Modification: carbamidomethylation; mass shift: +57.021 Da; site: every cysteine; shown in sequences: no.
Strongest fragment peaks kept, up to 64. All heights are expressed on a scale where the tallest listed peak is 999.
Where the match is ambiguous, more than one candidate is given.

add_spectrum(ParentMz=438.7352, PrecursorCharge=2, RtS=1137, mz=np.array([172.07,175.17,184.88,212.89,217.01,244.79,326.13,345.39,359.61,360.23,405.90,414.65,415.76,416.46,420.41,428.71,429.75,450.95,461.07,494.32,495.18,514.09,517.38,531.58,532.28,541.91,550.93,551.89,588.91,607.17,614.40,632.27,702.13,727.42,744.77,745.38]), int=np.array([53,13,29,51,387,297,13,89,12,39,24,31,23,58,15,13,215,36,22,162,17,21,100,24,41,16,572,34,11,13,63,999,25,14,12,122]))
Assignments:
ion	m/z
a2	217.01
b2	244.79
y3	345.39
b3	360.23
precursor-H2O²⁺	429.75
b4	461.07
b5-H2O	514.09
y5	517.38
b5	532.28
y6-H2O	614.40
y6	632.27
b7	702.13
y7	745.38
Leading candidate: MIDTAGIR (secure, 99%)
Modifications: none
Molecular formula: C36H65N11O12S
Calculated mass: 875.4535 Da
Cleavages seen: 6 of 7
Taxon: Trichococcus patagoniensis
Neutral mass: 875.456 Da

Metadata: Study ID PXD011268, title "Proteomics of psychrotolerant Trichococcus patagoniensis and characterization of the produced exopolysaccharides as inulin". Taxon: Trichococcus patagoniensis. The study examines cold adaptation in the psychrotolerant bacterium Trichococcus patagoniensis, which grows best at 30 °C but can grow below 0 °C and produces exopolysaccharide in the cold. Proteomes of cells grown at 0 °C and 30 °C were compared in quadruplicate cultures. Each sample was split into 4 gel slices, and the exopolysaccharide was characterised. Enzyme: trypsin. Fragment spectra were generated by CID and measured on LTQ Orbitrap. MS2 resolution: low (0.5 m/z tolerance).